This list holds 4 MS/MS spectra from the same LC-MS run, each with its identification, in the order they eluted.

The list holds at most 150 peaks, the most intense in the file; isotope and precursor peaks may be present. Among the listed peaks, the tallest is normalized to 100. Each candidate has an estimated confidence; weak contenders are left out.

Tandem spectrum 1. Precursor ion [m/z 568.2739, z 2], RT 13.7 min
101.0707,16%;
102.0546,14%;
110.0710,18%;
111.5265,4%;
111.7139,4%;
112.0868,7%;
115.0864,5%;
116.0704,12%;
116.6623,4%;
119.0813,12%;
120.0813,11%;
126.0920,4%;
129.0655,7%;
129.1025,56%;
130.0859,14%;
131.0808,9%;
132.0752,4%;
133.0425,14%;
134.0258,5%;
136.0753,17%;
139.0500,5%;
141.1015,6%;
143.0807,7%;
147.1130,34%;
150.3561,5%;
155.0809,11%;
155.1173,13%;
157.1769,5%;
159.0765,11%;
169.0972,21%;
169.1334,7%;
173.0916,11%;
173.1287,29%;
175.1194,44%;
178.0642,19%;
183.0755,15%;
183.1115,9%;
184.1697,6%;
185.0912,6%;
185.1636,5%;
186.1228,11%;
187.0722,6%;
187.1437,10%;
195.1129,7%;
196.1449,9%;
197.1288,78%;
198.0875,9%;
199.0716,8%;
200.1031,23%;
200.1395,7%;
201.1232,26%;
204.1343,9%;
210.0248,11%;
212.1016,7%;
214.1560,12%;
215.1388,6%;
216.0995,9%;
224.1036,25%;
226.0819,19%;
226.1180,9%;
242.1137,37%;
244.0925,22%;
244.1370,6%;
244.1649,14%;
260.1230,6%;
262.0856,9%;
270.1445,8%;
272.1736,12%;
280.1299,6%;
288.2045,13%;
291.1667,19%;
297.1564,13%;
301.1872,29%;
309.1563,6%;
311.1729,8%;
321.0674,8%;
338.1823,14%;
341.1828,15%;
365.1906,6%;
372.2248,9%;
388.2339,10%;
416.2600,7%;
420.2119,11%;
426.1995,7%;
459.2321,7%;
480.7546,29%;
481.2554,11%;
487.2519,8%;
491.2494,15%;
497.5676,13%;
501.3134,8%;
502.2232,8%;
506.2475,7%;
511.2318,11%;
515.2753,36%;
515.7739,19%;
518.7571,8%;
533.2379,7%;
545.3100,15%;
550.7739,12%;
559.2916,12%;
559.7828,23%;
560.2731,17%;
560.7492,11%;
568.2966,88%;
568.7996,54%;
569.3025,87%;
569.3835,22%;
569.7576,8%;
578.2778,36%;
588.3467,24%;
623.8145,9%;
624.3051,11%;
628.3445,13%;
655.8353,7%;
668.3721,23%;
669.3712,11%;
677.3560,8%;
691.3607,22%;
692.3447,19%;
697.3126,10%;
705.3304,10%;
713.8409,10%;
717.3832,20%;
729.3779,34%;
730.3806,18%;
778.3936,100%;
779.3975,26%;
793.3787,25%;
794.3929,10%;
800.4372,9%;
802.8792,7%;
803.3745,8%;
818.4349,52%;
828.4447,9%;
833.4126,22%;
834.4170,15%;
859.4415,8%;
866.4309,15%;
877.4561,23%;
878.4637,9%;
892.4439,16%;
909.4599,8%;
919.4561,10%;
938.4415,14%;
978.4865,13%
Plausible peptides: {"ENVTM(ox)EQLR": "90%"}
Molecular formula: C45H78N14O18S
Calculated monoisotopic mass: 1134.5339 Da
From protein: DPY30 domain-containing protein 1 (DYDC1, Q8WWB3)
Position in protein: 42-50
Peak labels: imm Q = 101.0707; a1 = 102.0546; imm R-NH3 = 112.0868; y1 = 175.1194; a2 = 216.0995; b2-H2O = 226.0819; b2 = 244.0925; y2 = 288.2045; y3 = 416.2600; b4-H2O = 426.1995; y4 = 545.3100; y5-CH4SO = 628.3445; y5 = 692.3447; y6 = 793.3787; y7 = 892.4439

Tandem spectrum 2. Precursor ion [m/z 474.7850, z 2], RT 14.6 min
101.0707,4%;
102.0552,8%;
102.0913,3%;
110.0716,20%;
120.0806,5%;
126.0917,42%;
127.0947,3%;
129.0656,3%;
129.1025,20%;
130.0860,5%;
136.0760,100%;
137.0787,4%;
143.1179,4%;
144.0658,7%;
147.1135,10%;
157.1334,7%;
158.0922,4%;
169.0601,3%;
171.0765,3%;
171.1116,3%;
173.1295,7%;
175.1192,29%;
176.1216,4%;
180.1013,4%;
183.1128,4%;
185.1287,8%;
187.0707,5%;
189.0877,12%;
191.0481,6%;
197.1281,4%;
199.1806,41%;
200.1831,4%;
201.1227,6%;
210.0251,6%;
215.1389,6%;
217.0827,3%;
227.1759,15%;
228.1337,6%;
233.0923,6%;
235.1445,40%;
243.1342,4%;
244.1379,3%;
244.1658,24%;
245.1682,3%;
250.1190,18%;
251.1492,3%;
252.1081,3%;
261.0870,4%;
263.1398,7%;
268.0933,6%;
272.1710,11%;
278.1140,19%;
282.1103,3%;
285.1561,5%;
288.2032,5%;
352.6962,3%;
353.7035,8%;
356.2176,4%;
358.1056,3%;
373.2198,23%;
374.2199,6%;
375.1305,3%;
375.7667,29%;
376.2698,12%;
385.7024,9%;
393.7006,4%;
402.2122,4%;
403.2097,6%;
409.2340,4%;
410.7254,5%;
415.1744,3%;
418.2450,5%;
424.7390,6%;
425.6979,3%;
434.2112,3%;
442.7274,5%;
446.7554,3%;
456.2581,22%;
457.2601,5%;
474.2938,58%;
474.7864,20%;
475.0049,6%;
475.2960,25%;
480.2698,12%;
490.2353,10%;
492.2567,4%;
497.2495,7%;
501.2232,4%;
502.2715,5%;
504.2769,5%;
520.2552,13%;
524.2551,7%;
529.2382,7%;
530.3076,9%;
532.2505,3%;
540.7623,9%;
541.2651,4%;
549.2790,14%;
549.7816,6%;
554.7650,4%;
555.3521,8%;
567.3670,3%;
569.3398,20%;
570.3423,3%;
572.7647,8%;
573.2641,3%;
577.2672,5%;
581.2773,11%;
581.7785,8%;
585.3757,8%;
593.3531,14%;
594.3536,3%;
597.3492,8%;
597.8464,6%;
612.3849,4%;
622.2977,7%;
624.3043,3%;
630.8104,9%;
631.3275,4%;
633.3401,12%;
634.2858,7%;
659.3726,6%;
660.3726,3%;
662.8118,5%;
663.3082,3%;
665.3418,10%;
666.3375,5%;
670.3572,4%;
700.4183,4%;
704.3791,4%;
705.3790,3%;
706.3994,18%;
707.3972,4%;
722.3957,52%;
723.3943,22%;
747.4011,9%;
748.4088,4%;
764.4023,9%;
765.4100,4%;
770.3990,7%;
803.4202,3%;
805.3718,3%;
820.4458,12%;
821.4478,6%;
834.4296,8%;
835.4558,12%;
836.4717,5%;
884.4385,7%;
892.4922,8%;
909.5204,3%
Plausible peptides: {"IIELAHPR": "99%"}
Molecular formula: C43H73N13O11
Calculated monoisotopic mass: 947.5553 Da
From protein: Sperm microtubule associated protein 2-like (SPMAP2L, P0DJG4)
Position in protein: 343-350
Peak labels: imm E = 102.0552; imm H = 110.0716; y1-NH3 = 158.0922; y1 = 175.1192; y1 isotope = 176.1216; a2 = 199.1806; a2 isotope = 200.1831; b2 = 227.1759; y2 = 272.1710; y6-H2O++ = 352.6962; b3 = 356.2176; y3 = 409.2340; y7++ = 418.2450; precursor++ = 474.7864; y4 = 480.2698; y5 = 593.3531; y5 isotope = 594.3536; y6-H2O = 704.3791; y6-H2O isotope = 705.3790; y6 = 722.3957; y6 isotope = 723.3943

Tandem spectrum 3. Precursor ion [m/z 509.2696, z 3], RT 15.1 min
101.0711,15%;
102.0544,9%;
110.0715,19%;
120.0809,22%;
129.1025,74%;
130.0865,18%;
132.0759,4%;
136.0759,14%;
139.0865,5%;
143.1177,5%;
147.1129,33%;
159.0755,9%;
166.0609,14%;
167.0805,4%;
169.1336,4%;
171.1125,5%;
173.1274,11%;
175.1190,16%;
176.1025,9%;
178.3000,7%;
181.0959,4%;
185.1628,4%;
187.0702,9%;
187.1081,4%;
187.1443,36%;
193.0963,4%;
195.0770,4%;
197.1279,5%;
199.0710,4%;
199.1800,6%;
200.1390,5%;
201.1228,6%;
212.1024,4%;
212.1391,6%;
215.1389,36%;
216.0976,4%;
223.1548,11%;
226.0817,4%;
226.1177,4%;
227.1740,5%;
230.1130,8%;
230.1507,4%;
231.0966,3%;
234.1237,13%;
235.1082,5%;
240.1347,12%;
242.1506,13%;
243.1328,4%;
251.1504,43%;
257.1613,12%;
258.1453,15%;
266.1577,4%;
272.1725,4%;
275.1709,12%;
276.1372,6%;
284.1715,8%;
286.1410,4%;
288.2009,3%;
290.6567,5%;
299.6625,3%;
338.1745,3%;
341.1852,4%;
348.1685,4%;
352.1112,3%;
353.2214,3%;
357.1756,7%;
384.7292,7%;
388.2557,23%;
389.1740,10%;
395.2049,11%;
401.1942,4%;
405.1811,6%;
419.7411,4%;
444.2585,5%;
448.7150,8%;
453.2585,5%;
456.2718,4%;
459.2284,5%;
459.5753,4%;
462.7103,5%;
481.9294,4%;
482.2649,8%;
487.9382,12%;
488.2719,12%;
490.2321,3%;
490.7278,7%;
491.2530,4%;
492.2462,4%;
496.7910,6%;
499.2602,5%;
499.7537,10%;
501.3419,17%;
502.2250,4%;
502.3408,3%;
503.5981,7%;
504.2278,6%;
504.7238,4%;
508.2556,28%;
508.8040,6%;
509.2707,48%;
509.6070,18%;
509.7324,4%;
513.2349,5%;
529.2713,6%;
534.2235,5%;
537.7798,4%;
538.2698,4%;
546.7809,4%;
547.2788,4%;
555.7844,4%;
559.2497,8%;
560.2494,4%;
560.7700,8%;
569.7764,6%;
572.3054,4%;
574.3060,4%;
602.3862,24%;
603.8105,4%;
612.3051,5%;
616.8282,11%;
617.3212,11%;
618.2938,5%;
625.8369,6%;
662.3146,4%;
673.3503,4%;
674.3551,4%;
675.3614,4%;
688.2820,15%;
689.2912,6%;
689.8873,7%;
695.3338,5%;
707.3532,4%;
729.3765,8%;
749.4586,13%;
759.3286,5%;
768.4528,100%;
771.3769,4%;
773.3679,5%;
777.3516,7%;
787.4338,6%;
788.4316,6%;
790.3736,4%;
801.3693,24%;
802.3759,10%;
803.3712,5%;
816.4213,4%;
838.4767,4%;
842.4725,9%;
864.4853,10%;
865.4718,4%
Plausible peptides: {"M(ox)KEEKDFTILQK": "99%"}
Molecular formula: C67H112N16O22S
Calculated monoisotopic mass: 1524.7858 Da
From protein: Outer dense fiber protein 2 (ODF2, Q5BJF6)
Position in protein: 186-197
Peak labels: imm Q = 101.0711; imm E = 102.0544; imm F = 120.0809; y1-H2O = 129.1025; y1-NH3 = 130.0865; y1 = 147.1129; b2-CH4SO = 212.1391; y2-H2O = 257.1613; y2-NH3 = 258.1453; y2 = 275.1709; b2 = 276.1372; b3-CH4SO = 341.1852; y3 = 388.2557; b6++ = 389.1740; b3 = 405.1811; b7++ = 462.7103; precursor-CH4SO+++ = 487.9382; precursor-CH4SO+++ isotope = 488.2719; int KDFT = 492.2462; y8++ = 496.7910; y4 = 501.3419; y4 isotope = 502.3408; precursor-NH3+++ = 503.5981; b8-H2O++ = 504.2278; precursor+++ = 509.2707; precursor+++ isotope = 509.6070; b8++ = 513.2349; b4 = 534.2235; b9-H2O++ = 560.7700; b9++ = 569.7764; y5 = 602.3862; y10-H2O++ = 616.8282; b10-H2O++ = 617.3212; y10++ = 625.8369; b5 = 662.3146; y11++ = 689.8873; y6 = 749.4586; b6-H2O = 759.3286; b6 = 777.3516; y7 = 864.4853

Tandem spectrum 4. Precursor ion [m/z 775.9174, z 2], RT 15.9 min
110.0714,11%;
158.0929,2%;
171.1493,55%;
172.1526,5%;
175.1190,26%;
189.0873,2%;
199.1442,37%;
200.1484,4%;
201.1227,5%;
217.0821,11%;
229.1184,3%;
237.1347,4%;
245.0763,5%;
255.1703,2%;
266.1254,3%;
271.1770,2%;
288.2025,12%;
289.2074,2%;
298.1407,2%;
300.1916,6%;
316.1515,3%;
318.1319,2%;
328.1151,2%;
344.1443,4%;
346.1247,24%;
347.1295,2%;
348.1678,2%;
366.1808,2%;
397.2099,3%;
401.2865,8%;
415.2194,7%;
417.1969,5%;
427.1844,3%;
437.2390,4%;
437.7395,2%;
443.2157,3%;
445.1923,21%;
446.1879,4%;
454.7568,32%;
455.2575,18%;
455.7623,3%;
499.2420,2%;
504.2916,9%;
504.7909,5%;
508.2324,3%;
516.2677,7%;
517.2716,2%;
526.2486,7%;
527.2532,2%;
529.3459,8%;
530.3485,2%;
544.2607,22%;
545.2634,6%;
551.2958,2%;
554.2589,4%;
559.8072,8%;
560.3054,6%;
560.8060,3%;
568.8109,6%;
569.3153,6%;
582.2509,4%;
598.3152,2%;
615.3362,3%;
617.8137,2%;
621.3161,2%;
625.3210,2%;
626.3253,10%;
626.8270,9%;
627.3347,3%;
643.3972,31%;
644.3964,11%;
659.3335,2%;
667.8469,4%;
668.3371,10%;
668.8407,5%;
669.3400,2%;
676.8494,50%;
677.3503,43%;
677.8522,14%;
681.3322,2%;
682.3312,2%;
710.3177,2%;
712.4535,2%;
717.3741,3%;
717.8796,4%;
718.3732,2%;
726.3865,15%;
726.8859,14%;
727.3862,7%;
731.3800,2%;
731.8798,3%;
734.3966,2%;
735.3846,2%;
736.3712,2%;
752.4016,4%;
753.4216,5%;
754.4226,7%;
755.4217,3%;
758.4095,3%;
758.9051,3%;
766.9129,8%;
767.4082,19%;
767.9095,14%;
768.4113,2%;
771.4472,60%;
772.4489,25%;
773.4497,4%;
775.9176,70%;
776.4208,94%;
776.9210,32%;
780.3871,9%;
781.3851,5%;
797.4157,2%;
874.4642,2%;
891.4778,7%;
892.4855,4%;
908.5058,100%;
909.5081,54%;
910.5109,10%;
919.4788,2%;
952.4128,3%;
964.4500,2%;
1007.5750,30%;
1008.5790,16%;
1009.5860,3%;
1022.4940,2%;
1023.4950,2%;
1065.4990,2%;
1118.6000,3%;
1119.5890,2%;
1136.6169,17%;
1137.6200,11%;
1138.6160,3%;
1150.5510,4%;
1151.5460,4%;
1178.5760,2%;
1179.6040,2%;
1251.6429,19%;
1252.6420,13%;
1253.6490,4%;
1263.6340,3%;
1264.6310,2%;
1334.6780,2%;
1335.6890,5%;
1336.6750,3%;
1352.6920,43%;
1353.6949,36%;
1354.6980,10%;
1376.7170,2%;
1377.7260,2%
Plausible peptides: {"VVTDEVHQNQILR": "99%"}
Molecular formula: C66H111N21O22
Calculated monoisotopic mass: 1549.8213 Da
From protein: Protein CFAP144P1 (CFAP144P1, Q6ZVS7)
Position in protein: 9-21
Peak labels: imm H = 110.0714; y1-NH3 = 158.0929; a2 = 171.1493; a2 isotope = 172.1526; y1 = 175.1190; int TD-CO = 189.0873; b2 = 199.1442; b2 isotope = 200.1484; int VT = 201.1227; int TD = 217.0821; int EV = 229.1184; int VH = 237.1347; int DE = 245.0763; int HQ = 266.1254; y2-NH3 = 271.1770; y2 = 288.2025; y2 isotope = 289.2074; int VTD-H2O = 298.1407; b3 = 300.1916; int VTD = 316.1515; int TDE-H2O = 328.1151; int DEV = 344.1443; int TDE = 346.1247; int TDE isotope = 347.1295; b4-H2O = 397.2099; y3 = 401.2865; b4 = 415.2194; int VTDE = 445.1923; y7++ = 454.7568; y7++ isotope = 455.2575; y7++ 2nd isotope = 455.7623; y8++ = 504.2916; y8++ isotope = 504.7909; a5 = 516.2677; a5 isotope = 517.2716; b5-H2O = 526.2486; b5-H2O isotope = 527.2532; y4 = 529.3459; y4 isotope = 530.3485; b5 = 544.2607; b5 isotope = 545.2634; y9-H2O++ = 559.8072; y9-H2O++ isotope = 560.3054; y9-H2O++ 2nd isotope = 560.8060; y9++ = 568.8109; y9++ isotope = 569.3153; y10-NH3++ = 617.8137; b6-H2O = 625.3210; y10++ = 626.3253; y10++ isotope = 626.8270; y10++ 2nd isotope = 627.3347; y11-H2O++ = 667.8469; y11-NH3++ = 668.3371; y11-NH3++ isotope = 668.8407; y11-NH3++ 2nd isotope = 669.3400; y11++ = 676.8494; y11++ isotope = 677.3503; y11++ 2nd isotope = 677.8522; y12-H2O++ = 717.3741; y12-H2O++ isotope = 717.8796; y12++ = 726.3865; y12++ isotope = 726.8859; y12++ 2nd isotope = 727.3862; y6-NH3 = 754.4226; y6-NH3 isotope = 755.4217; precursor-H2O++ = 766.9129; precursor-NH3++ = 767.4082; precursor-NH3++ isotope = 767.9095; precursor-NH3++ 2nd isotope = 768.4113; y6 = 771.4472; y6 isotope = 772.4489; y6 2nd isotope = 773.4497; precursor++ = 775.9176; precursor++ isotope = 776.4208; precursor++ 2nd isotope = 776.9210; b7 = 780.3871; b7 isotope = 781.3851; y7-NH3 = 891.4778; y7-NH3 isotope = 892.4855; y7 = 908.5058; y7 isotope = 909.5081; y7 2nd isotope = 910.5109; y8 = 1007.5750; y8 isotope = 1008.5790; y8 2nd isotope = 1009.5860; b9 = 1022.4940; b9 isotope = 1023.4950; y9-H2O = 1118.6000; y9-NH3 = 1119.5890; y9 = 1136.6169; y9 isotope = 1137.6200; y9 2nd isotope = 1138.6160; b10 = 1150.5510; b10 isotope = 1151.5460; y10 = 1251.6429; y10 isotope = 1252.6420; y10 2nd isotope = 1253.6490; b11 = 1263.6340; b11 isotope = 1264.6310; y11-H2O = 1334.6780; y11 = 1352.6920; y11 isotope = 1353.6949; y11 2nd isotope = 1354.6980; b12 = 1376.7170; b12 isotope = 1377.7260

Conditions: Taxon: Homo sapiens. The sample: material: sperm; extract: acid-extracted protamines, gel bands of protamine 1 and 2. Enzyme used for proteolysis: trypsin. Source instrument: Orbitrap Fusion Lumos.